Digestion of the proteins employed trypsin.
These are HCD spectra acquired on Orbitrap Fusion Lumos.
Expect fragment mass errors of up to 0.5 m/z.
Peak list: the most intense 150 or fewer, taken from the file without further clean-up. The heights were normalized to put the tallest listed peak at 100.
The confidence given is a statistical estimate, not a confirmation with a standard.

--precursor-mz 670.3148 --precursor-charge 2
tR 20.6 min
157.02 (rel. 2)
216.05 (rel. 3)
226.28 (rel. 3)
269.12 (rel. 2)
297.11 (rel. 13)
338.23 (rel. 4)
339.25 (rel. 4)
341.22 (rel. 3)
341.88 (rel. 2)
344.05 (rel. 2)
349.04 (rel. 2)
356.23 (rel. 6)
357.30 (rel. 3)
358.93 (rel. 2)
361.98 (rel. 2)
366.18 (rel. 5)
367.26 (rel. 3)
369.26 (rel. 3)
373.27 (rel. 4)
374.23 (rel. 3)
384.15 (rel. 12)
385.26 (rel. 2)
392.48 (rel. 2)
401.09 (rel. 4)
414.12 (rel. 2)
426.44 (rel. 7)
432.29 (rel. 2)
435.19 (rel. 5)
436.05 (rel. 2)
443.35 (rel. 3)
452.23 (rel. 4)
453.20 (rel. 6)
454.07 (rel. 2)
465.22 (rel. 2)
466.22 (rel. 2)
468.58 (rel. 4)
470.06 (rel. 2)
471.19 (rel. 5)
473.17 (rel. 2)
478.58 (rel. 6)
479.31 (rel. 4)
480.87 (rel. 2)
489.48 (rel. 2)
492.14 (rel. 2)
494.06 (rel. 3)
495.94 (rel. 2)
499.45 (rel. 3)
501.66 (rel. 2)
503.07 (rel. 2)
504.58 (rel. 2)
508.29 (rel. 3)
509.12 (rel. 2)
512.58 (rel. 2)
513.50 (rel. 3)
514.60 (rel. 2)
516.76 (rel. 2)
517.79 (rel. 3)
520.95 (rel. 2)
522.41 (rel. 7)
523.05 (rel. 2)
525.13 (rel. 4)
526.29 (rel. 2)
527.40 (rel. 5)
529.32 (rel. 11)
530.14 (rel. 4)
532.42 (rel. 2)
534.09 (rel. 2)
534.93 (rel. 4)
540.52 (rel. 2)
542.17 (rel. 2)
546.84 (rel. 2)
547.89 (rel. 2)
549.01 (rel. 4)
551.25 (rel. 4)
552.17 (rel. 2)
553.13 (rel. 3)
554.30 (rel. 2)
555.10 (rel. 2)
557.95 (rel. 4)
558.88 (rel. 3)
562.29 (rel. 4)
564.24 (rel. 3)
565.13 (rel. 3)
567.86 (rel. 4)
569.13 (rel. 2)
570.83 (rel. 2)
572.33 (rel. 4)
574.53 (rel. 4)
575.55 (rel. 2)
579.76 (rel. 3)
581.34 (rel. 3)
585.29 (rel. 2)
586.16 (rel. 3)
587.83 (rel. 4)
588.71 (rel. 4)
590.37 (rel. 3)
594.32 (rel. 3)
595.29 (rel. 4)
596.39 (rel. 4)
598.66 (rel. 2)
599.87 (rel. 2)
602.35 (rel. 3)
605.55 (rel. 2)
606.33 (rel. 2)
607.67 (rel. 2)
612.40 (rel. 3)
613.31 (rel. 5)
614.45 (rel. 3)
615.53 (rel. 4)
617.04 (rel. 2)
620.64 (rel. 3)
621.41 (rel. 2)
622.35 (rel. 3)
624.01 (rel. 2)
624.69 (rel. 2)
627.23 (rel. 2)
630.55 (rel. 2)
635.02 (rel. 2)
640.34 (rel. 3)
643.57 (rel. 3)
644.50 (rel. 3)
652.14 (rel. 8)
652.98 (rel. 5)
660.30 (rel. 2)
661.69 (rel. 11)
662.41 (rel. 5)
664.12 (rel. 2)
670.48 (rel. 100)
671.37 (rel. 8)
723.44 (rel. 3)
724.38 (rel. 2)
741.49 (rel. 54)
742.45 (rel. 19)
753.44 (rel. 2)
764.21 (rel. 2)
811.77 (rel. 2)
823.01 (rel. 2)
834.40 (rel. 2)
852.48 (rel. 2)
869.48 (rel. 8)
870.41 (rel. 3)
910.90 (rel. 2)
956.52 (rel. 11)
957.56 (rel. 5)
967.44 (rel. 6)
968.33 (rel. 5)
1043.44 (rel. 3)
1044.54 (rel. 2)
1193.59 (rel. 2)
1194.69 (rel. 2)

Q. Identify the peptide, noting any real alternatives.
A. (pyro)-QNASSQPDRPEK
Conf.: secure, 99%

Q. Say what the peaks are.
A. 741.49 y(6), 742.45 y(6) M+1, 297.11 b(3), 384.15 b(4), 956.52 y(8), 529.32 y(4), 869.48 y(7), 522.41 y(9)++, 426.44 y(7)-H2O++, 453.20 b(5)-H2O, 967.44 b(9), 471.19 b(5), 435.19 y(7)++, 366.18 b(4)-H2O, 957.56 y(8) M+1, 373.27 y(3), 530.14 y(4) M+1, 870.41 y(7) M+1, 1193.59 b(11), 385.26 b(4) M+1, 269.12 a(3), 852.48 y(7)-NH3

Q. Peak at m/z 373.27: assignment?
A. The ion y(3) accounts for m/z 373.27: the last 3 residues (PEK), charge 1+.